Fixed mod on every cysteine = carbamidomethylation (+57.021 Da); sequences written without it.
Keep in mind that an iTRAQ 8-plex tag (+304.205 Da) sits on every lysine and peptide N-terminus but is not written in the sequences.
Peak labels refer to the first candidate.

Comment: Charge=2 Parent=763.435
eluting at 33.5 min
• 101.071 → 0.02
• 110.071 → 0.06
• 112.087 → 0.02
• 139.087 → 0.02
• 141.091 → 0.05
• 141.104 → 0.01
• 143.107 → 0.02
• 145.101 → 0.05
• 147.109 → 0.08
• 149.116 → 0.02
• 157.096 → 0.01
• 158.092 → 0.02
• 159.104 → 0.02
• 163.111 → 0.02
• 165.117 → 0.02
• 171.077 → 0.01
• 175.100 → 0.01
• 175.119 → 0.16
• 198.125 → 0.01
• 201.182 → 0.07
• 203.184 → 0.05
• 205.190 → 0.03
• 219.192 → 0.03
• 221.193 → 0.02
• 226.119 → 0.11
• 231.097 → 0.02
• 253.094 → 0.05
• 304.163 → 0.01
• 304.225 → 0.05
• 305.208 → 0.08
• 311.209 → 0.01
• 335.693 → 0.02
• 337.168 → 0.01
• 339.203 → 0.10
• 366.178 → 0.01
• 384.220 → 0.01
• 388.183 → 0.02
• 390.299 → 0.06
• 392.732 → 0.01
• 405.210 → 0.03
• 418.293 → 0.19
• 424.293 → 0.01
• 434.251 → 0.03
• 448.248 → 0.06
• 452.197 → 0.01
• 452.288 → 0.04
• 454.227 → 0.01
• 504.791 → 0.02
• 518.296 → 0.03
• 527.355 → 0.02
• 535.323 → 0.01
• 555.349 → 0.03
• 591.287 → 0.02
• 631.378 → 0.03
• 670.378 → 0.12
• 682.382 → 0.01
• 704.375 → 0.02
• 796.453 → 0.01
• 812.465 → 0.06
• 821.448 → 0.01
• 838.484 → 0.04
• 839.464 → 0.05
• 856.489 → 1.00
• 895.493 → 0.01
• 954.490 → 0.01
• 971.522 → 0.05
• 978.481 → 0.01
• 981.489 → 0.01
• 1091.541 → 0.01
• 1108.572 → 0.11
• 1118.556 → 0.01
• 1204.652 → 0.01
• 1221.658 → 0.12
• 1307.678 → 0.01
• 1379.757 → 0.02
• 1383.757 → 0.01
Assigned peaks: 856.489 y_7, 418.293 b_1, 175.119 y_1, 670.378 b_3, 1108.572 y_9, 226.119 internal PQ, 339.203 internal PQL, 448.248 b_5++, 110.071 imm. H, 390.299 a_1, 253.094 internal HD, 839.464 y_7-NH3, 971.522 y_8, 452.288 internal PQLL, 838.484 y_7-H2O, 555.349 b_2, 631.378 y_5, 405.210 y_3, 518.296 y_4, 388.183 y_3-NH3, 527.355 a_2, 101.071 imm. Q, 504.791 b_6++, 158.092 y_1-NH3, 231.097 internal TE, 112.087 imm. R-NH3, 1091.541 y_9-NH3, 954.490 y_8-NH3, 304.163 y_2, 454.227 internal DPQL, 198.125 internal PQ-CO, 682.382 internal PQLLTE, 895.493 b_5
Suggested sequence: IHDPQLLTER (0.99)
Mods: only the fixed ones; Molecular formula: C60[13C]7H112N19[15N]O20; Calculated mass: 1524.8567 Da; Cleavages seen: 8 of 9; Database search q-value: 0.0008

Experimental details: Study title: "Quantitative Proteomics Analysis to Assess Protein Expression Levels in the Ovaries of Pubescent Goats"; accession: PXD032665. The origin of the sample is Capra hircus. The sample: strain: Anhui white goat; material: ovary; itraq mix: prepubertal and pubertal ovaries. Peptides were produced with trypsin as the protease. Instrument = Q Exactive HF.